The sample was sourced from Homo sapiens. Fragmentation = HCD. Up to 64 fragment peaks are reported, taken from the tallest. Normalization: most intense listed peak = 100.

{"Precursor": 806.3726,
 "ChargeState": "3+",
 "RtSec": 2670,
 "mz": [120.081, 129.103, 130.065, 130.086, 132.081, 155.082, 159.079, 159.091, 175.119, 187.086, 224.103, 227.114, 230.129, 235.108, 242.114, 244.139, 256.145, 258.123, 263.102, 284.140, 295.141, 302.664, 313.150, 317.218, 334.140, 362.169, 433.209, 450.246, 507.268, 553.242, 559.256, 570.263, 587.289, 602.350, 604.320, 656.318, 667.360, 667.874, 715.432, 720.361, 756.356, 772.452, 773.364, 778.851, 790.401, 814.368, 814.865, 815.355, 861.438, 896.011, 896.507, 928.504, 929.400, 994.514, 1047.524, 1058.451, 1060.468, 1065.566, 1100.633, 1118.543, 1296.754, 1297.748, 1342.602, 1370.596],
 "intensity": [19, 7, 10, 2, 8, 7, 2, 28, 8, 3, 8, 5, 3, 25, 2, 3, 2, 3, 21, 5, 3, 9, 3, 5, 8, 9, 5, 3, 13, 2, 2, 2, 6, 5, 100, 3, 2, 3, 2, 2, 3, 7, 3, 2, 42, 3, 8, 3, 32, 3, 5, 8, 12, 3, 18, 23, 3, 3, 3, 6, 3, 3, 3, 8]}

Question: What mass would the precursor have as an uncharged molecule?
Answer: 2416.096 Da, obtained as 3 × (m/z − 1.00728).

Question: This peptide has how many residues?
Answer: 21 residues long.

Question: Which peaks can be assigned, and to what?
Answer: y1 +R (175.119) | y3 +FQ (450.246) | y4 +G (507.268) | y5 +P (604.320) | y5++ (302.664) | y6 +W (790.401) | y7 +A (861.438) | y8 +W (1047.524) | y9 +A (1118.543) | b2 +SR (244.139) | b5 +PWE (656.318) | b8 +GTD (929.400) | b9 +E (1058.451) | b13 (1370.596) | b14++ +W (778.851) | b15++ +A (814.368) | y5-NH3 (587.289) | y6-NH3 (773.364) | b2-NH3 (227.114) | a13 (1342.602) | internal PG (155.082) | internal PGS-H2O (224.103) | internal AW-CO (230.129) | internal PGS (242.114) | internal PW-CO (256.145) | internal AW (258.123) | internal PW (284.140) | internal PGSA (313.150) | internal PGSAWA (570.263) | imm F (120.081) | imm W (159.091)

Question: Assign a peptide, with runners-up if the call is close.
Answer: SRPWEGTDEPGSAWAWPGFQR (confidence 99%)

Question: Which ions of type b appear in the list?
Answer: b2, b5, b8, b9, b13, b14 and b15.

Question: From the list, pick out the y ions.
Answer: y1, y3, y4, y5, y6, y7, y8 and y9.